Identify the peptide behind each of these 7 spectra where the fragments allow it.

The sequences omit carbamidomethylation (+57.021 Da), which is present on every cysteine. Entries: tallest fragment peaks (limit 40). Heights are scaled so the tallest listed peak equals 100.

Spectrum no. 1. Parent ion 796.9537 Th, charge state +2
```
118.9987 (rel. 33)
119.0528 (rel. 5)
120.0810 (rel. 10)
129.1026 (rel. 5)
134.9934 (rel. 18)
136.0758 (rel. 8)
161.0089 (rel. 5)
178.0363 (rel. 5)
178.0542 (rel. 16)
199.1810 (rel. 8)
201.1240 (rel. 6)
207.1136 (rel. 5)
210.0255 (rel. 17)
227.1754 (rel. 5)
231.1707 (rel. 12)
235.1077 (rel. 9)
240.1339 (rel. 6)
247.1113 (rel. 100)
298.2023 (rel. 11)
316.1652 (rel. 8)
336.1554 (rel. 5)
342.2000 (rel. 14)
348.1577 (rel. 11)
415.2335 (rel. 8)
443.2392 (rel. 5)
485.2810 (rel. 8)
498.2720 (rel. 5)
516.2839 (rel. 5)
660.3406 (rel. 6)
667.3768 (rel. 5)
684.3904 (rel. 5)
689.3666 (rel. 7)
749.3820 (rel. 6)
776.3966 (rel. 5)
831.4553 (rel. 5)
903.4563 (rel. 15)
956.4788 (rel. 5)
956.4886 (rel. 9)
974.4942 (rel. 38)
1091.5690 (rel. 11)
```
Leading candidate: YATASAIAATAVASLVL
ID confidence: 75%
Other possibilities: other 25%
Peaks accounted for:
```
118.9987 (rel. 33) n/a
119.0528 (rel. 5) n/a
120.0810 (rel. 10) n/a
129.1026 (rel. 5) n/a
134.9934 (rel. 18) n/a
136.0758 (rel. 8) immonium Y
161.0089 (rel. 5) n/a
178.0363 (rel. 5) n/a
178.0542 (rel. 16) n/a
199.1810 (rel. 8) n/a
201.1240 (rel. 6) n/a
207.1136 (rel. 5) a2
210.0255 (rel. 17) n/a
227.1754 (rel. 5) n/a
231.1707 (rel. 12) y2
235.1077 (rel. 9) b2
240.1339 (rel. 6) n/a
247.1113 (rel. 100) n/a
298.2023 (rel. 11) n/a
316.1652 (rel. 8) n/a
336.1554 (rel. 5) b3
342.2000 (rel. 14) n/a
348.1577 (rel. 11) n/a
415.2335 (rel. 8) n/a
443.2392 (rel. 5) n/a
485.2810 (rel. 8) n/a
498.2720 (rel. 5) n/a
516.2839 (rel. 5) n/a
660.3406 (rel. 6) b7-H2O
667.3768 (rel. 5) n/a
684.3904 (rel. 5) n/a
689.3666 (rel. 7) n/a
749.3820 (rel. 6) b8
776.3966 (rel. 5) n/a
831.4553 (rel. 5) n/a
903.4563 (rel. 15) b10-H2O
956.4788 (rel. 5) n/a
956.4886 (rel. 9) n/a
974.4942 (rel. 38) b11-H2O
1091.5690 (rel. 11) b12
```

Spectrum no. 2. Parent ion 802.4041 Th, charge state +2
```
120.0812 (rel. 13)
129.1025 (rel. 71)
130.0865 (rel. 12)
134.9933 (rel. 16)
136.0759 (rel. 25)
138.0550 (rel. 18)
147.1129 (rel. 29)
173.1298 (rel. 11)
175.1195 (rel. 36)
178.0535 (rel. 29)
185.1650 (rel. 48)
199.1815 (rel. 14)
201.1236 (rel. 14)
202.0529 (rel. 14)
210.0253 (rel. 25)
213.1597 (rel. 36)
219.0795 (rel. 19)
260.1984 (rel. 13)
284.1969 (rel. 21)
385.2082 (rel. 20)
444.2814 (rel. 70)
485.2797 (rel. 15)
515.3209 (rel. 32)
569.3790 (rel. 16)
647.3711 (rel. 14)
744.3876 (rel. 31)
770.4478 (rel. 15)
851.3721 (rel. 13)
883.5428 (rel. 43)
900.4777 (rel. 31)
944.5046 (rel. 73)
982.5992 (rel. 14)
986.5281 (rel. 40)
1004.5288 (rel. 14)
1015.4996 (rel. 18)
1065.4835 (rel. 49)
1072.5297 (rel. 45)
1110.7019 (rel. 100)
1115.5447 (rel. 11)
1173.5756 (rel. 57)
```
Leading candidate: LVAM(+15.99)TGDGVNDAPSLK
ID confidence: 99%
Chemical formula: C67H114N18O25S | Theoretical neutral mass: 1602.7923 Da | Cleavages seen: 11 of 15
Peaks accounted for:
```
120.0812 (rel. 13) n/a
129.1025 (rel. 71) y1-H2O
130.0865 (rel. 12) y1-NH3
134.9933 (rel. 16) n/a
136.0759 (rel. 25) n/a
138.0550 (rel. 18) n/a
147.1129 (rel. 29) y1
173.1298 (rel. 11) n/a
175.1195 (rel. 36) n/a
178.0535 (rel. 29) n/a
185.1650 (rel. 48) a2
199.1815 (rel. 14) n/a
201.1236 (rel. 14) n/a
202.0529 (rel. 14) n/a
210.0253 (rel. 25) n/a
213.1597 (rel. 36) b2
219.0795 (rel. 19) n/a
260.1984 (rel. 13) y2
284.1969 (rel. 21) b3
385.2082 (rel. 20) n/a
444.2814 (rel. 70) y4
485.2797 (rel. 15) n/a
515.3209 (rel. 32) y5
569.3790 (rel. 16) n/a
647.3711 (rel. 14) n/a
744.3876 (rel. 31) y7
770.4478 (rel. 15) n/a
851.3721 (rel. 13) n/a
883.5428 (rel. 43) n/a
900.4777 (rel. 31) y9
944.5046 (rel. 73) n/a
982.5992 (rel. 14) n/a
986.5281 (rel. 40) n/a
1004.5288 (rel. 14) n/a
1015.4996 (rel. 18) y10
1065.4835 (rel. 49) n/a
1072.5297 (rel. 45) y11
1110.7019 (rel. 100) n/a
1115.5447 (rel. 11) n/a
1173.5756 (rel. 57) y12
```

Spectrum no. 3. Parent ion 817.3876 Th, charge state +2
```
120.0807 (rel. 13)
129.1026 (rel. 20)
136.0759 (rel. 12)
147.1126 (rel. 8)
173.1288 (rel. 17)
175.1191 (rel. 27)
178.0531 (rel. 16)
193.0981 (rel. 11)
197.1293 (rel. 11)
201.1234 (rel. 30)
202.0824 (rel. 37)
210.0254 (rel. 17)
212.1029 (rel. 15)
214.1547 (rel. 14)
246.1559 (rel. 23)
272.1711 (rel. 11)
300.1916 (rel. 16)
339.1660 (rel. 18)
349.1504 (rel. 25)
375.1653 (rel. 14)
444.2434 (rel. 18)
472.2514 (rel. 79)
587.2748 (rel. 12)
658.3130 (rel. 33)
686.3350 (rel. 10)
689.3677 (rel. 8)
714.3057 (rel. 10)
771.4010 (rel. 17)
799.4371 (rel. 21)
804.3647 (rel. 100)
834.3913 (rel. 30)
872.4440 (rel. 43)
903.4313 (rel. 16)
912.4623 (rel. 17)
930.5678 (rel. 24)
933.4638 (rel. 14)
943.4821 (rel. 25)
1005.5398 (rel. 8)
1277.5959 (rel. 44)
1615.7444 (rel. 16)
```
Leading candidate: QIDPNYVPGQMESR
ID confidence: 85%
Other possibilities: other 15%
Chemical formula: C69H108N20O24S | Theoretical neutral mass: 1632.7566 Da | Cleavages seen: 4 of 13
Peaks accounted for:
```
120.0807 (rel. 13) n/a
129.1026 (rel. 20) n/a
136.0759 (rel. 12) immonium Y
147.1126 (rel. 8) n/a
173.1288 (rel. 17) n/a
175.1191 (rel. 27) y1
178.0531 (rel. 16) n/a
193.0981 (rel. 11) n/a
197.1293 (rel. 11) n/a
201.1234 (rel. 30) n/a
202.0824 (rel. 37) n/a
210.0254 (rel. 17) n/a
212.1029 (rel. 15) n/a
214.1547 (rel. 14) a2
246.1559 (rel. 23) n/a
272.1711 (rel. 11) n/a
300.1916 (rel. 16) n/a
339.1660 (rel. 18) b3-H2O
349.1504 (rel. 25) n/a
375.1653 (rel. 14) internal PNY
444.2434 (rel. 18) n/a
472.2514 (rel. 79) n/a
587.2748 (rel. 12) n/a
658.3130 (rel. 33) n/a
686.3350 (rel. 10) n/a
689.3677 (rel. 8) n/a
714.3057 (rel. 10) b6-NH3
771.4010 (rel. 17) n/a
799.4371 (rel. 21) n/a
804.3647 (rel. 100) y7
834.3913 (rel. 30) n/a
872.4440 (rel. 43) n/a
903.4313 (rel. 16) y8
912.4623 (rel. 17) n/a
930.5678 (rel. 24) n/a
933.4638 (rel. 14) n/a
943.4821 (rel. 25) n/a
1005.5398 (rel. 8) n/a
1277.5959 (rel. 44) y11
1615.7444 (rel. 16) n/a
```

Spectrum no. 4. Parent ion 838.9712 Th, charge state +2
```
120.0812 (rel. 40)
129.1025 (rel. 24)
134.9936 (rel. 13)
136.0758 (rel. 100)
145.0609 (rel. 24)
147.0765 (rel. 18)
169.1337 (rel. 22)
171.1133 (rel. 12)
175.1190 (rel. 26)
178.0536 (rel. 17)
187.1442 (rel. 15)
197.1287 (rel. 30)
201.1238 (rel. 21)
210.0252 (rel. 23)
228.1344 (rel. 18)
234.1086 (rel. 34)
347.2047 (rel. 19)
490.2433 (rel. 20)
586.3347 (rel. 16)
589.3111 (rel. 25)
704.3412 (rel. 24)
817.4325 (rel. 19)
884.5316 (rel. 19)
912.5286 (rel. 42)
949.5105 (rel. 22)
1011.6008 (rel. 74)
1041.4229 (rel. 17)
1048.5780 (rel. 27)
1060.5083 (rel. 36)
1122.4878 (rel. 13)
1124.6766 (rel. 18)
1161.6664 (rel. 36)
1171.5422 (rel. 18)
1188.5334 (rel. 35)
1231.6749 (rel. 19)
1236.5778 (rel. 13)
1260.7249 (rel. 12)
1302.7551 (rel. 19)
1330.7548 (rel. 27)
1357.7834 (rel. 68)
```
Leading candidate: VGYPVLVRPSYVLSGA
ID confidence: 99%
Chemical formula: C79H125N19O21 | Theoretical neutral mass: 1675.9297 Da | Cleavages seen: 10 of 15
Peaks accounted for:
```
120.0812 (rel. 40) n/a
129.1025 (rel. 24) a2
134.9936 (rel. 13) n/a
136.0758 (rel. 100) immonium Y
145.0609 (rel. 24) n/a
147.0765 (rel. 18) y2
169.1337 (rel. 22) n/a
171.1133 (rel. 12) n/a
175.1190 (rel. 26) n/a
178.0536 (rel. 17) n/a
187.1442 (rel. 15) n/a
197.1287 (rel. 30) n/a
201.1238 (rel. 21) n/a
210.0252 (rel. 23) n/a
228.1344 (rel. 18) n/a
234.1086 (rel. 34) y3
347.2047 (rel. 19) n/a
490.2433 (rel. 20) n/a
586.3347 (rel. 16) n/a
589.3111 (rel. 25) n/a
704.3412 (rel. 24) n/a
817.4325 (rel. 19) n/a
884.5316 (rel. 19) b8
912.5286 (rel. 42) n/a
949.5105 (rel. 22) y9
1011.6008 (rel. 74) n/a
1041.4229 (rel. 17) n/a
1048.5780 (rel. 27) y10
1060.5083 (rel. 36) n/a
1122.4878 (rel. 13) n/a
1124.6766 (rel. 18) n/a
1161.6664 (rel. 36) y11
1171.5422 (rel. 18) n/a
1188.5334 (rel. 35) n/a
1231.6749 (rel. 19) b11
1236.5778 (rel. 13) n/a
1260.7249 (rel. 12) y12
1302.7551 (rel. 19) a12
1330.7548 (rel. 27) b12
1357.7834 (rel. 68) y13
```

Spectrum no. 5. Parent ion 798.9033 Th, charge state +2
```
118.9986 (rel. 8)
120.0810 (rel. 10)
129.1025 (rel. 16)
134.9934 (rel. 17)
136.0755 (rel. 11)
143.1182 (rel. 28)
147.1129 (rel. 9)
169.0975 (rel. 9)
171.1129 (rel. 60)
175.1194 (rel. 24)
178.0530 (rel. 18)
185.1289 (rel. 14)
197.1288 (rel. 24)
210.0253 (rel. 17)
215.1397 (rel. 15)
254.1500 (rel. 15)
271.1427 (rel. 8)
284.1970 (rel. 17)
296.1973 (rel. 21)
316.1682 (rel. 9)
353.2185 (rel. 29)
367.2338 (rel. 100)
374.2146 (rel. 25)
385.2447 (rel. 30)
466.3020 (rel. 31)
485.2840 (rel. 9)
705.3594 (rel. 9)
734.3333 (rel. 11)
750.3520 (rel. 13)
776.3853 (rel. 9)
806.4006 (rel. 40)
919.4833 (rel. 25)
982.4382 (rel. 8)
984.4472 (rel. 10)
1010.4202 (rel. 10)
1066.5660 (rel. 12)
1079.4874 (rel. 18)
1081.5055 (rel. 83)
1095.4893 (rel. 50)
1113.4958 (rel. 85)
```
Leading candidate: AVITVP(+15.99)AYFNDSQR
ID confidence: 35%
Other possibilities: other 65%
Peaks accounted for:
```
118.9986 (rel. 8) n/a
120.0810 (rel. 10) immonium F
129.1025 (rel. 16) n/a
134.9934 (rel. 17) n/a
136.0755 (rel. 11) immonium Y
143.1182 (rel. 28) a2
147.1129 (rel. 9) n/a
169.0975 (rel. 9) n/a
171.1129 (rel. 60) b2
175.1194 (rel. 24) y1
178.0530 (rel. 18) n/a
185.1289 (rel. 14) n/a
197.1288 (rel. 24) internal IT-H2O
210.0253 (rel. 17) n/a
215.1397 (rel. 15) internal IT
254.1500 (rel. 15) n/a
271.1427 (rel. 8) n/a
284.1970 (rel. 17) b3
296.1973 (rel. 21) n/a
316.1682 (rel. 9) n/a
353.2185 (rel. 29) n/a
367.2338 (rel. 100) b4-H2O
374.2146 (rel. 25) n/a
385.2447 (rel. 30) b4
466.3020 (rel. 31) b5-H2O
485.2840 (rel. 9) n/a
705.3594 (rel. 9) n/a
734.3333 (rel. 11) n/a
750.3520 (rel. 13) n/a
776.3853 (rel. 9) n/a
806.4006 (rel. 40) n/a
919.4833 (rel. 25) n/a
982.4382 (rel. 8) y8-H2O
984.4472 (rel. 10) n/a
1010.4202 (rel. 10) n/a
1066.5660 (rel. 12) n/a
1079.4874 (rel. 18) n/a
1081.5055 (rel. 83) n/a
1095.4893 (rel. 50) y9-H2O
1113.4958 (rel. 85) y9
```

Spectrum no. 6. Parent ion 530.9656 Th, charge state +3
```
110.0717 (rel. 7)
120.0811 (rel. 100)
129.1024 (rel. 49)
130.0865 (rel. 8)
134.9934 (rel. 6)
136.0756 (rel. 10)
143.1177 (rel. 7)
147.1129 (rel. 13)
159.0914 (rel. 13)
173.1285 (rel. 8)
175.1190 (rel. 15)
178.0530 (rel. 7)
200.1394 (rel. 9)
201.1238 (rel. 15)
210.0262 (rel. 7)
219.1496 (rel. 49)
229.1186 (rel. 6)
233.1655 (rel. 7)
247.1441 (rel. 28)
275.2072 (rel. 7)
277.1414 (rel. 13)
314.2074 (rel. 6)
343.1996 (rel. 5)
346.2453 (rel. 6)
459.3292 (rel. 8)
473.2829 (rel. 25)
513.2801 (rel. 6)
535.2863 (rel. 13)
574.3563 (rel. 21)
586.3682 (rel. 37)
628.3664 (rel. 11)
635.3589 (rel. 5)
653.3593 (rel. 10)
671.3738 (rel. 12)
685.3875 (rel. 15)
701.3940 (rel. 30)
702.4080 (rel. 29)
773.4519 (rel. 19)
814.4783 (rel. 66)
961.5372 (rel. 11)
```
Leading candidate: (+43.01)-GLKLESFAQDLAKK
ID confidence: 80%
Other possibilities: other 20%
Peaks accounted for:
```
110.0717 (rel. 7) n/a
120.0811 (rel. 100) immonium F
129.1024 (rel. 49) y1-H2O
130.0865 (rel. 8) y1-NH3
134.9934 (rel. 6) n/a
136.0756 (rel. 10) n/a
143.1177 (rel. 7) n/a
147.1129 (rel. 13) y1
159.0914 (rel. 13) n/a
173.1285 (rel. 8) n/a
175.1190 (rel. 15) n/a
178.0530 (rel. 7) n/a
200.1394 (rel. 9) internal AK
201.1238 (rel. 15) internal DL-CO
210.0262 (rel. 7) n/a
219.1496 (rel. 49) b4-H2O++
229.1186 (rel. 6) internal DL
233.1655 (rel. 7) n/a
247.1441 (rel. 28) n/a
275.2072 (rel. 7) y2
277.1414 (rel. 13) n/a
314.2074 (rel. 6) n/a
343.1996 (rel. 5) y6-NH3++
346.2453 (rel. 6) y3
459.3292 (rel. 8) y4
473.2829 (rel. 25) n/a
513.2801 (rel. 6) n/a
535.2863 (rel. 13) n/a
574.3563 (rel. 21) y5
586.3682 (rel. 37) n/a
628.3664 (rel. 11) n/a
635.3589 (rel. 5) n/a
653.3593 (rel. 10) b6-H2O
671.3738 (rel. 12) b6
685.3875 (rel. 15) y6-NH3
701.3940 (rel. 30) n/a
702.4080 (rel. 29) y6
773.4519 (rel. 19) y7
814.4783 (rel. 66) n/a
961.5372 (rel. 11) n/a
```

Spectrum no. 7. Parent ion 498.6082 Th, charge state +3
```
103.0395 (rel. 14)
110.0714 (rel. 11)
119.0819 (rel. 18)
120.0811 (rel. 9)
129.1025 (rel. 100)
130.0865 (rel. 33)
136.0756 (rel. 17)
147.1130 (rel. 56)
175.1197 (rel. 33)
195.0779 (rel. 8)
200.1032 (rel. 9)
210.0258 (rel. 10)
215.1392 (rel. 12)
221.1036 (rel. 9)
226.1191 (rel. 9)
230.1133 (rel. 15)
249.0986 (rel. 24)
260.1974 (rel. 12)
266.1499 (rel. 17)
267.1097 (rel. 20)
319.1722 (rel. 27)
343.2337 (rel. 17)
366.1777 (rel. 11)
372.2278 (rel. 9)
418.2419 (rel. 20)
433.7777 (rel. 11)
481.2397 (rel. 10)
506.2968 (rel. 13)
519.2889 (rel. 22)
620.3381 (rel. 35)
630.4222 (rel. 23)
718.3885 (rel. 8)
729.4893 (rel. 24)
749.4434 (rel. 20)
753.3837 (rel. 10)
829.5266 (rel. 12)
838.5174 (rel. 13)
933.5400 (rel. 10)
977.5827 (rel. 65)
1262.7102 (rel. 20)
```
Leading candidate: QAAEQQPQLKPAGK
ID confidence: 75%
Other possibilities: other 25%
Peaks accounted for:
```
103.0395 (rel. 14) n/a
110.0714 (rel. 11) n/a
119.0819 (rel. 18) n/a
120.0811 (rel. 9) n/a
129.1025 (rel. 100) y1-H2O
130.0865 (rel. 33) y1-NH3
136.0756 (rel. 17) n/a
147.1130 (rel. 56) y1
175.1197 (rel. 33) n/a
195.0779 (rel. 8) n/a
200.1032 (rel. 9) b2
210.0258 (rel. 10) n/a
215.1392 (rel. 12) n/a
221.1036 (rel. 9) n/a
226.1191 (rel. 9) n/a
230.1133 (rel. 15) n/a
249.0986 (rel. 24) n/a
260.1974 (rel. 12) n/a
266.1499 (rel. 17) n/a
267.1097 (rel. 20) n/a
319.1722 (rel. 27) n/a
343.2337 (rel. 17) n/a
366.1777 (rel. 11) n/a
372.2278 (rel. 9) y4
418.2419 (rel. 20) n/a
433.7777 (rel. 11) n/a
481.2397 (rel. 10) n/a
506.2968 (rel. 13) n/a
519.2889 (rel. 22) n/a
620.3381 (rel. 35) n/a
630.4222 (rel. 23) n/a
718.3885 (rel. 8) n/a
729.4893 (rel. 24) n/a
749.4434 (rel. 20) n/a
753.3837 (rel. 10) n/a
829.5266 (rel. 12) n/a
838.5174 (rel. 13) y8
933.5400 (rel. 10) n/a
977.5827 (rel. 65) n/a
1262.7102 (rel. 20) n/a
```

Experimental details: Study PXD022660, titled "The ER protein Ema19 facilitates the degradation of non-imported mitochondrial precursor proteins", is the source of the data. The study covers Chlamydomonas reinhardtii and Saccharomyces cerevisiae. Digestion enzyme: trypsin. Spectra were acquired on Q Exactive HF. Charge deconvolution was applied to those fragments whose charge was readable.